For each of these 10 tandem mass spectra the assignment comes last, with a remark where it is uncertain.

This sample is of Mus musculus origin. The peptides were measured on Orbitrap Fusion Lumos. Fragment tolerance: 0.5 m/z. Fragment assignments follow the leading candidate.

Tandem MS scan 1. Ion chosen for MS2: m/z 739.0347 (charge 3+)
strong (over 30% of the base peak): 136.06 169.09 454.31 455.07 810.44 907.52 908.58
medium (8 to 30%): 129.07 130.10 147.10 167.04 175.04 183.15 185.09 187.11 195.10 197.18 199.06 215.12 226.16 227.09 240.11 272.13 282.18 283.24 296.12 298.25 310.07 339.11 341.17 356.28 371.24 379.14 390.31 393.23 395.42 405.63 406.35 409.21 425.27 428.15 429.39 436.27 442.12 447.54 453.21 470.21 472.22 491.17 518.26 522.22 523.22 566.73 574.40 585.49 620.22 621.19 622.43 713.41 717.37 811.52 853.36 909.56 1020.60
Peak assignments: no assignments
Best match: unidentified

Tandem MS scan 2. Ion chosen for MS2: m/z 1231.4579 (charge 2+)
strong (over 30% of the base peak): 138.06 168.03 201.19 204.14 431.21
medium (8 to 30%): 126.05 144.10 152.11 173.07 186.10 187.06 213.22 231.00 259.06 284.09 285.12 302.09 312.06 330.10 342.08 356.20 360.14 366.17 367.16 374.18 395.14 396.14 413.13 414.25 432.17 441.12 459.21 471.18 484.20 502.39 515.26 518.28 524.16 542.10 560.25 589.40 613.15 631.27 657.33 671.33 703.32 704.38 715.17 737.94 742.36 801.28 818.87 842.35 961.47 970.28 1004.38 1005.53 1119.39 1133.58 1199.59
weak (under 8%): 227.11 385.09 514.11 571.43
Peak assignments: no assignments
Best match: no peptide assigned

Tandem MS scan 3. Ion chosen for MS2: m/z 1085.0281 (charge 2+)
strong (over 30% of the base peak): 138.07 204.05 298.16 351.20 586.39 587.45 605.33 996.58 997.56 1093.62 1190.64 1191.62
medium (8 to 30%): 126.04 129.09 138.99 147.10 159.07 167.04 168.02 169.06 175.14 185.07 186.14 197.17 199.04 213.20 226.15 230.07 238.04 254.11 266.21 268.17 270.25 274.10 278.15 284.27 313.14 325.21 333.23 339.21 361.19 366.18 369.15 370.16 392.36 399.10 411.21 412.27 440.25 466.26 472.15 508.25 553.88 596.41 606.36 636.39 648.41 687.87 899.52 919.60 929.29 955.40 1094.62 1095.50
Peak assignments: 147.10 = y1 +K, 361.19 = y3 +LT, 586.39 = y5 +PQ, 899.52 = y8 +PTD, 996.58 = y9 +P, 1093.62 = y10 +P, 1190.64 = y11 +P, 129.09 = b2 +GA, 313.14 = b4 +SP, 412.27 = b5 +V, 687.87 = y13-H3PO4^2, 587.45 = y5+i, 997.56 = y9+i, 1094.62 = y10+i, 1191.62 = y11+i
Best match: GASPVTPSTT[Phospho]PPPPTDPQLTK
Certainty: 45%
Lower-ranked matches: GASPVT[Phospho]PSTTPPPPTDPQLTK 35%; GASPVTPS[Phospho]TTPPPPTDPQLTK 10%; GASPVTPST[Phospho]TPPPPTDPQLTK 5%
Protein match: Centrosomal protein of 170 kDa protein B (Cep170b, Q80U49) | Protein's organism: Mus musculus

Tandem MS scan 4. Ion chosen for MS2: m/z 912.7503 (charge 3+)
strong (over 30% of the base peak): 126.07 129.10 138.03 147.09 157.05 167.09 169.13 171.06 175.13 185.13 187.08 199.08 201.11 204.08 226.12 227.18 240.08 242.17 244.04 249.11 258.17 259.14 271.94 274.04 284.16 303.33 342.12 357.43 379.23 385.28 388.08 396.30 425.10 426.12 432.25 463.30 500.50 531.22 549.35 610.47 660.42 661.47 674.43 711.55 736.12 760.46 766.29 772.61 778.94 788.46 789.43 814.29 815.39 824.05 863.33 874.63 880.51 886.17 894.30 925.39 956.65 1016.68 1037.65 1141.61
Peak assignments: no assignments
Best match: no reliable match

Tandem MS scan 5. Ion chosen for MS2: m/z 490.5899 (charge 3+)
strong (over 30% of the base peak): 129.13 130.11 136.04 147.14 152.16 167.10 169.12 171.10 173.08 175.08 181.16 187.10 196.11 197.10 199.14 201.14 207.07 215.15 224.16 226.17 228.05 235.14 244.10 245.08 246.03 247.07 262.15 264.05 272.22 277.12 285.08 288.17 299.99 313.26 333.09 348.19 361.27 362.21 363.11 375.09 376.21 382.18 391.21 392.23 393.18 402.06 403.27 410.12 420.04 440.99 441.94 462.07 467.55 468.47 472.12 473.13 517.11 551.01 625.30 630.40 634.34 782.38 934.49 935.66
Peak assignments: 147.14 = y1 +K, 244.10 = y2 +P, 391.21 = y3 +F, 625.30 = y5 +PH, 934.49 = y8 +PVL, 215.15 = b2 +LT, 272.22 = b3 +G, 129.13 = y1-H2O, 226.17 = y2-H2O, 187.10 = a2, 935.66 = y8+i
Best match: LTGS[Phospho]PPVLPHFPK
Certainty: 95%
Lower-ranked matches: -
Formula: C67H105N16O19P | Share of listed intensity explained: 22% | Protein match: GRB2-associated and regulator of MAPK protein 2 (Garem2, Q6PAJ3) | Protein's organism: Mus musculus

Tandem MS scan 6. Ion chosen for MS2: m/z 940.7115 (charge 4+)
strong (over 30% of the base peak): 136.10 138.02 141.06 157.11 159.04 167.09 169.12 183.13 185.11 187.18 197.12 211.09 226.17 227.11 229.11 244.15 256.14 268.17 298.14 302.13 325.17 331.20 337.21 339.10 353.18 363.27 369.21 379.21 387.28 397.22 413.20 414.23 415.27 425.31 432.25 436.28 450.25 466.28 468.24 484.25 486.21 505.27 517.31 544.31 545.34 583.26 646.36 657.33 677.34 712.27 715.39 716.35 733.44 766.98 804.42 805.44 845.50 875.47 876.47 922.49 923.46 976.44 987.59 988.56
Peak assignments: no assignments
Best match: none found

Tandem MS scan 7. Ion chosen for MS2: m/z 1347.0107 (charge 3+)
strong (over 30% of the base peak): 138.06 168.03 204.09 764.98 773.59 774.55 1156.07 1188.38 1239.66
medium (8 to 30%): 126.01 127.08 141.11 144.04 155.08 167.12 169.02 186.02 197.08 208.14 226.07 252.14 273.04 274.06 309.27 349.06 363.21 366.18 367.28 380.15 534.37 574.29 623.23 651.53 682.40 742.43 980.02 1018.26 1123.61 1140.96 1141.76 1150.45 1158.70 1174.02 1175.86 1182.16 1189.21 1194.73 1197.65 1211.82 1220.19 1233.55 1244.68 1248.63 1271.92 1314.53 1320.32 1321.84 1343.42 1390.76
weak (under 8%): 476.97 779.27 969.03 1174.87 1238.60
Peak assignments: no assignments
Best match: not identified

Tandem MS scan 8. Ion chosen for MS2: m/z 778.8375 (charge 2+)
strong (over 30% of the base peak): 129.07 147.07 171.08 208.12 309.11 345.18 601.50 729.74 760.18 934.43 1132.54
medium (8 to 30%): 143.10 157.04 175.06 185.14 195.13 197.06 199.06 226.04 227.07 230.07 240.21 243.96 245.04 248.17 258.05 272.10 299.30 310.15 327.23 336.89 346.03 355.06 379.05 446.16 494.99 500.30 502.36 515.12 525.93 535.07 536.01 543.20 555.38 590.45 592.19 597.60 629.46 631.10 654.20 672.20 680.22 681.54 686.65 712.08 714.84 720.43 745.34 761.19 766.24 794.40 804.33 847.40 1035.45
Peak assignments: 147.07 = y1 +K, 248.17 = y2 +T, 345.18 = y3 +P, 446.16 = y4 +T, 543.20 = y5 +P, 760.18 = y7 +CN, 847.40 = y8 +S, 934.43 = y9 +S, 1035.45 = y10 +T, 1132.54 = y11 +P, 171.08 = b2 +LG, 258.05 = b3 +S, 129.07 = y1-H2O, 601.50 = y12-H3PO4^2, 240.21 = b3-H2O, 143.10 = a2, 230.07 = a3 or y2-H2O, 327.23 = b4-H3PO4 or y3-H2O, 729.74 = parent-H3PO4^2, 761.19 = y7+i
Best match: LGSS[Phospho]PTSSCNPTPTK
Certainty: 85%
Lower-ranked matches: LGS[Phospho]SPTSSCNPTPTK 10%
Formula: C60H102N17O27PS | Share of listed intensity explained: 45% | Protein match: Cytospin-B (Specc1, Q5SXY1) | Protein's organism: Mus musculus

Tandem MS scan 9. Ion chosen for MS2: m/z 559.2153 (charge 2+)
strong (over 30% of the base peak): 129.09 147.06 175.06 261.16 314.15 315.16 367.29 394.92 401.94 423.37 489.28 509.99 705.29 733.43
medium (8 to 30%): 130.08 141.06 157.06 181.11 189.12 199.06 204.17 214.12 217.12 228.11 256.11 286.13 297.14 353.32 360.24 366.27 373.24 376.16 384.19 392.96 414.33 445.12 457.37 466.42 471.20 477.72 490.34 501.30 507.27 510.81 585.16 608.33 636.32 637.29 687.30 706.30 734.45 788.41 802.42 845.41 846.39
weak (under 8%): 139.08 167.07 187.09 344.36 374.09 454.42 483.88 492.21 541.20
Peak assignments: no assignments
Best match: unknown

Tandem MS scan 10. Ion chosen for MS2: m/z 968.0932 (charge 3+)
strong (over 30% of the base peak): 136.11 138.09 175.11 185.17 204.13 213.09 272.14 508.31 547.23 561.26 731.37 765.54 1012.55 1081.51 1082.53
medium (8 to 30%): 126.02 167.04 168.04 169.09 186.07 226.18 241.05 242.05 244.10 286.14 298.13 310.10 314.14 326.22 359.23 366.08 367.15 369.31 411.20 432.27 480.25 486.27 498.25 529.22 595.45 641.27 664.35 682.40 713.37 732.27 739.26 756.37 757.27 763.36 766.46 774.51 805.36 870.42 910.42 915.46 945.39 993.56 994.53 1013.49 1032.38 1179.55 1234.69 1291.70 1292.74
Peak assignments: 175.11 = y1 +R, 432.27 = y4 +GSL, 561.26 = y5 +E, 805.36 = y7 +ED, 915.46 = y25^3, 272.14 = b3 +SAL, 508.31 = b5 +VH, 595.45 = b6 +S, 298.13 = b6^2, 682.40 = b7 +S, 910.42 = b9 +VE, 945.39 = y9-H3PO4, 1032.38 = y10-H3PO4, 1012.55 = y19-H3PO4^2, 664.35 = b7-H2O, 763.36 = b8-H2O, 993.56 = b10-H2O, 244.10 = a3, 480.25 = a5, 765.54 = y15-H3PO4^2 or y14^2, 136.11 = imm(Y)
Best match: SALVHSSVETYTPPDTSSAS[Phospho]EDEGSLR
Certainty: 80%
Lower-ranked matches: SALVHSSVETYTPPDTSS[Phospho]ASEDEGSLR 10%; SALVHSSVETYT[Phospho]PPDTSSASEDEGSLR 5%
Protein match: Disco-interacting protein 2 homolog A (Dip2a, Q8BWT5) | Protein's organism: Mus musculus